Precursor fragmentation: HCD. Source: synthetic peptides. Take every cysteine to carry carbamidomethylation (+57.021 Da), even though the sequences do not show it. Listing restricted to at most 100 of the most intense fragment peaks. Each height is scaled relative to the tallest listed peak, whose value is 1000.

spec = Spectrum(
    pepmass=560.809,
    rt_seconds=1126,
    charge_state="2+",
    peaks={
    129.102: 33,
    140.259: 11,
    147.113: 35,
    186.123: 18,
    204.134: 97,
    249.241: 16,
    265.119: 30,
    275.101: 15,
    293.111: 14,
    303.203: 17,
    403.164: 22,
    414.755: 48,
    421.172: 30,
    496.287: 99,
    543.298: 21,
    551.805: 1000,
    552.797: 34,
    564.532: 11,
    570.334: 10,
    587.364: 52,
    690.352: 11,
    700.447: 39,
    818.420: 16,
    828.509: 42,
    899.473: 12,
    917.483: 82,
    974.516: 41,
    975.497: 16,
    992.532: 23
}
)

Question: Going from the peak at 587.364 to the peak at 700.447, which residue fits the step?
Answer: Here the gap is 113.083, a match for leucine or isoleucine (L/I) with its residue mass of 113.084.

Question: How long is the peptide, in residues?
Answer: It has 9 residues.

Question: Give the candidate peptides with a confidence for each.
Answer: EYQIRQVGK (0.99)

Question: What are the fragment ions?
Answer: 147.113 -> y1; 204.134 -> y2; 303.203 -> y3; 587.364 -> y5; 700.447 -> y6; 828.509 -> y7; 414.755 -> y7(2+); 496.287 -> y8(2+); 293.111 -> b2; 421.172 -> b3; 690.352 -> b5; 818.420 -> b6; 917.483 -> b7; 974.516 -> b8; 129.102 -> y1-H2O; 186.123 -> y2-H2O; 570.334 -> y5-NH3; 275.101 -> b2-H2O; 403.164 -> b3-H2O; 899.473 -> b7-H2O; 265.119 -> a2; 551.805 -> p-H2O(2+)

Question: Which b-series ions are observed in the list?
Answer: b2, b3, b5, b6, b7 and b8.

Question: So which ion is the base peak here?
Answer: m/z 551.805 is labelled p-H2O(2+), which refers to the whole peptide after loss of water.

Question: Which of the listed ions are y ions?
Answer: y1, y2, y3, y5, y6, y7 and y8.